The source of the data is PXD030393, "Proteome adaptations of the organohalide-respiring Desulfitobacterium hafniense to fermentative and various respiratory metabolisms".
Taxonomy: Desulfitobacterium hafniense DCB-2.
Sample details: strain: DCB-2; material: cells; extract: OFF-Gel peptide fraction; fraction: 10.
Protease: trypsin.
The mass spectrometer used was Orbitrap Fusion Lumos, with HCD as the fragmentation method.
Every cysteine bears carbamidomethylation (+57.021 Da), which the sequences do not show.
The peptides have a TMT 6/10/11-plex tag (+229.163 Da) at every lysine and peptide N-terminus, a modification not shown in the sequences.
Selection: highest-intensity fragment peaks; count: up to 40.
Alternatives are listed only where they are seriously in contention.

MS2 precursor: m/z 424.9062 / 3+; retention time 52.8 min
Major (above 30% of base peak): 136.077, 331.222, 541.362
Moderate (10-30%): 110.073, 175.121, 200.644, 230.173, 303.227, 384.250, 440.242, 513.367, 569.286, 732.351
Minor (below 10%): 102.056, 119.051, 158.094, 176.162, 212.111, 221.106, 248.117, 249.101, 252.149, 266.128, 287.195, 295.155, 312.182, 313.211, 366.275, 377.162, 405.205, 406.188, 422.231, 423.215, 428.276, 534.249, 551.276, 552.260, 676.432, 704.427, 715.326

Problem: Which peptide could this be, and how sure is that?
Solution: TPLYEQHR (99%)

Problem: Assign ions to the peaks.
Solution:
175.121  y1
312.182  y2
440.242  y3
569.286  y4
732.351  y5
331.222  b1
428.276  b2
541.362  b3
704.427  b4
158.094  y1-NH3
295.155  y2-NH3
422.231  y3-H2O
212.111  y3-NH3^2
551.276  y4-H2O
552.260  y4-NH3
715.326  y5-NH3
303.227  a1
513.367  a3
676.432  a4
266.128  internal-QH
102.056  Imm-E
110.073  Imm-H
136.077  Imm-Y
230.173  cleaved tag